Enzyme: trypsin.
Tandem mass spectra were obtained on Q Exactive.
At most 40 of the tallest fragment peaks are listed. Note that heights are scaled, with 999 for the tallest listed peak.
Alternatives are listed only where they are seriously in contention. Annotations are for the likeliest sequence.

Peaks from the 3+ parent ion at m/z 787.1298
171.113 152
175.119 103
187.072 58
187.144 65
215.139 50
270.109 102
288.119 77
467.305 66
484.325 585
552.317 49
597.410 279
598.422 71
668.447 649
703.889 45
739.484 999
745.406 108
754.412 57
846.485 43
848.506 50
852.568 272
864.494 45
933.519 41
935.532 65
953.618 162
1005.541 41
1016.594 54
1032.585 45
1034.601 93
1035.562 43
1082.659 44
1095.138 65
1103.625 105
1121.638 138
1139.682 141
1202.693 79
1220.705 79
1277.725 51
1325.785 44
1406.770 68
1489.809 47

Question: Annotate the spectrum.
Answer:
175.119: y1
484.325: y4
597.410: y5
668.447: y6
739.484: y7
852.568: y8
953.618: y9
1082.659: y10
1139.682: y11
1325.785: y13
1095.138: y22++
171.113: b2
848.506: b9
935.532: b10
1034.601: b11
1121.638: b12
1220.705: b13
1277.725: b14
1406.770: b15
703.889: b15++
754.412: b16++
1016.594: b11-H2O
1103.625: b12-H2O
552.317: b12-H2O++
1202.693: b13-H2O
1489.809: b16-H2O
745.406: b16-H2O++
187.072: int GE
187.144: int TL-CO
215.139: int TL
270.109: int GET-H2O
288.119: int GET
598.422: y5 M+1

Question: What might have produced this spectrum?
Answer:
  VASGGILLHSVSVGETLAAIPLVR: firm, 99%